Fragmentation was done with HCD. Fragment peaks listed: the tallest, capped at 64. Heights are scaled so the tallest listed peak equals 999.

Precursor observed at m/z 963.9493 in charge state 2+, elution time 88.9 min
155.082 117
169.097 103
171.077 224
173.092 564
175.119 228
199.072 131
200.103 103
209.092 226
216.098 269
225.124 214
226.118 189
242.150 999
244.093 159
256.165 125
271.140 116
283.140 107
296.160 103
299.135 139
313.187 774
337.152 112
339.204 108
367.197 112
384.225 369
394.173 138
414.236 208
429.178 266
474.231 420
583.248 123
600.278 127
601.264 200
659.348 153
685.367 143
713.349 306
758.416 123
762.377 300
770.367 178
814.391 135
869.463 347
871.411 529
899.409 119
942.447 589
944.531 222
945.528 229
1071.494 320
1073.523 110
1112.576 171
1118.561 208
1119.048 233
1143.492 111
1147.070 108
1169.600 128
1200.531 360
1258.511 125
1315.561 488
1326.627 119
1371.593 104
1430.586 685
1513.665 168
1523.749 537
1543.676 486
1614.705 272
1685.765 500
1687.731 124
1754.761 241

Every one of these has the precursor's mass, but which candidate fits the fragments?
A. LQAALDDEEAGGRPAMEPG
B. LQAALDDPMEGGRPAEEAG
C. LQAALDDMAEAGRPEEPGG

Pick A, LQAALDDEEAGGRPAMEPG. b and y ions matched to peaks: 15 for A, 9 for B and 9 for C.

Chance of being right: 99%
Peak assignments: 173.092 is y2 | 601.264 is y6 | 814.391 is y8 | 871.411 is y9 | 942.447 is y10 | 1071.494 is y11 | 1200.531 is y12 | 1315.561 is y13 | 1430.586 is y14 | 1543.676 is y15 | 1614.705 is y16 | 242.150 is b2 | 313.187 is b3 | 384.225 is b4 | 1326.627 is b13 | 155.082 is y2-H2O | 225.124 is b2-NH3 | 296.160 is b3-NH3 | 367.197 is b4-NH3 | 169.097 is int. PA | 200.103 is int. QA | 256.165 is int. AAL | 271.140 is int. QAA | 429.178 is int. PAME